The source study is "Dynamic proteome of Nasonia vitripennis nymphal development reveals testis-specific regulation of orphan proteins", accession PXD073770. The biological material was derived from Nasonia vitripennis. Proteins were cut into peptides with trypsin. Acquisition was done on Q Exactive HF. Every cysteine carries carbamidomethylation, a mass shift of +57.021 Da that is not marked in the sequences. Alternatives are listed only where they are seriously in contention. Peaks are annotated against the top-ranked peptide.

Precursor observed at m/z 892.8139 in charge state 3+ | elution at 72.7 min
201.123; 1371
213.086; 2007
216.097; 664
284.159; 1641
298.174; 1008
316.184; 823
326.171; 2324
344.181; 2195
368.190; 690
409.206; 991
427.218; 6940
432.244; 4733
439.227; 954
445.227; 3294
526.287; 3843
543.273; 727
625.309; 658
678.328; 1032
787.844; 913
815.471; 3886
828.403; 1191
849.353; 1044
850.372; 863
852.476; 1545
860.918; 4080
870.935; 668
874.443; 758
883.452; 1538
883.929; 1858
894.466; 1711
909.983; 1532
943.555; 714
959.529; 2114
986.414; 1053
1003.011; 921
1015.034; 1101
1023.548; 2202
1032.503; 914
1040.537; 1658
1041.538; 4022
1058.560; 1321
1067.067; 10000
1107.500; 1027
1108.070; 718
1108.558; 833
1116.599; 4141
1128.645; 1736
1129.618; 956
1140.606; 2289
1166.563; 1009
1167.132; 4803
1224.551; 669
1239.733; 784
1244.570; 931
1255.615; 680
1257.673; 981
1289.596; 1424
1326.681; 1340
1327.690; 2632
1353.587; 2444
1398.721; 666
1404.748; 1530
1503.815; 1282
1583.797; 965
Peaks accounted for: 815.471 is y8, 943.555 is y9 +K, 1128.645 is y11 +GQ, 1257.673 is y12 +E, 1404.748 is y13 +F, 1503.815 is y14 +V, 852.476 is y16++ +TV, 909.983 is y17++ +D, 959.529 is y18++ +V, 1023.548 is y19++ +Q, 1067.067 is y20++ +S, 1116.599 is y21++ +V, 1167.132 is y22++ +T, 344.181 is b3 +(ac)-TSL, 445.227 is b4 +T, 1015.034 is y19-NH3++, 1058.560 is y20-NH3++, 1108.070 is y21-NH3++, 213.086 is b2-H2O, 326.171 is b3-H2O, 427.218 is b4-H2O, 526.287 is b5-H2O, 316.184 is a3, 201.123 is internal SL, 216.097 is internal SQ
Leading candidate: (ac)-TSLTVSQVDTVVFEGQKPGTSGLRK (99%)
Modifications: acetylation on the N-terminus | Elemental formula: C116H194N32O40 | Calculated mass: 2675.4130 Da | Precursor mass error: +2.6 ppm | Bond coverage: 13 of 24 | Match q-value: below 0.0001 | Observed mass: 2675.420 Da